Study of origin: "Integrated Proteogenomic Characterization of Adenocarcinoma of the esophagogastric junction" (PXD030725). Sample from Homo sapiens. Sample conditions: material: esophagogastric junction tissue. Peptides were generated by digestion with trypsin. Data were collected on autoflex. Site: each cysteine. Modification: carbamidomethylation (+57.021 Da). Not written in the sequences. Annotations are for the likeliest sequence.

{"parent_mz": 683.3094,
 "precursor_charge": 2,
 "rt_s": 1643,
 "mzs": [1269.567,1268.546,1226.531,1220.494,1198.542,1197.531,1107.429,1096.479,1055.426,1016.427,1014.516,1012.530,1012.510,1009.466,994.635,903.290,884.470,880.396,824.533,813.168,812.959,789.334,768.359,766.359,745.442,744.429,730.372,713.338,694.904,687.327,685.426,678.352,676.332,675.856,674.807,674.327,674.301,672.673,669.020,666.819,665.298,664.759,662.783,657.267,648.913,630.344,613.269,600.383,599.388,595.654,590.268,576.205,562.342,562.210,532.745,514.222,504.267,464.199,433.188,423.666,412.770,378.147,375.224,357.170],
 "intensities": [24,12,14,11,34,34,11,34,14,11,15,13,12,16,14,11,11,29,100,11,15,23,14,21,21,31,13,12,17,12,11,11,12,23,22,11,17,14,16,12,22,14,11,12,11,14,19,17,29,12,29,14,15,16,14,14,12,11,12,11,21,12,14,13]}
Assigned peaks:
y3 375.22
y4 504.27
y6 766.36
y7 880.40
y8 1009.47
y9 1096.48
y10 1197.53
y11 1268.55
b4 357.17
y10-18(2+) 590.27
precursor-18(2+) 674.30
precursor-17(2+) 674.81
y10 M+1 1198.54
Ranked matches:
* PATSENFDEDLK (prob. 99%)
Mods: none
Monoisotopic mass: 1364.6096 Da
Explained intensity: 25%
Protein match: Transmembrane protein 87B (TMEM87B, Q96K49)
Protein's organism: Homo sapiens
Measured neutral mass: 1364.604 Da
Residues whose order the peaks leave open: F7-D8, D10-K12